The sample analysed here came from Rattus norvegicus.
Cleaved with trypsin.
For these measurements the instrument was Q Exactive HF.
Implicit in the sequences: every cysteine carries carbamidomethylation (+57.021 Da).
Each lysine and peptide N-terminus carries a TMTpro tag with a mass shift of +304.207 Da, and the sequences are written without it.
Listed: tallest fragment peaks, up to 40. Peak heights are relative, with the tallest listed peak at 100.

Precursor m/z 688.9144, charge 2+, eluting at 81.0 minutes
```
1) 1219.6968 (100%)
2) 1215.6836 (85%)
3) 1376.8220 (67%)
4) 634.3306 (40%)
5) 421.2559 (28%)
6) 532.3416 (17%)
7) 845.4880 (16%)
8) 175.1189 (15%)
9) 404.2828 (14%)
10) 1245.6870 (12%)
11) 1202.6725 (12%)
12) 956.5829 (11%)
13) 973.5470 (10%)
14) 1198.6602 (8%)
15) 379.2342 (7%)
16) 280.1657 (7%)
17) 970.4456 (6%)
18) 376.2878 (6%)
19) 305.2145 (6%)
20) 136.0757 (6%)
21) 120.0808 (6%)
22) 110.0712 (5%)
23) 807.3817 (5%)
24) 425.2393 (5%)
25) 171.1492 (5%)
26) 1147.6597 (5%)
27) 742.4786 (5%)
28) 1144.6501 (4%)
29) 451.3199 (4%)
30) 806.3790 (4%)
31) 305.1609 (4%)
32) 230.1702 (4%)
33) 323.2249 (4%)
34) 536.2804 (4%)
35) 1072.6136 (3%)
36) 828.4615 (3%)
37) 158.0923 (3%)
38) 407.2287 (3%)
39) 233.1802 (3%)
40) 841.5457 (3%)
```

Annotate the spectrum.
{"175.1189": "y1 +R", "421.2559": "y3 +VF", "536.2804": "y4 +D", "845.4880": "y7 +PLV", "973.5470": "y8 +Q", "404.2828": "b1 +V", "532.3416": "b2 +Q", "742.4786": "b4 +PL", "841.5457": "b5 +V", "956.5829": "b6 +D", "158.0923": "y1-17", "305.1609": "y2-17", "828.4615": "y7-17", "376.2878": "a1", "1376.8220": "precursor", "425.2393": "int PLVD", "120.0808": "Imm-F", "305.2145": "tag ion"}

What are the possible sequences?
VQPLVDVFR
Conf.: 0.99

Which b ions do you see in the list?
b1, b2, b4, b5 and b6.

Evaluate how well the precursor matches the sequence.
That is an error of -0.4 ppm, since the calculated m/z is 688.9147.

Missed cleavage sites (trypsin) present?
No.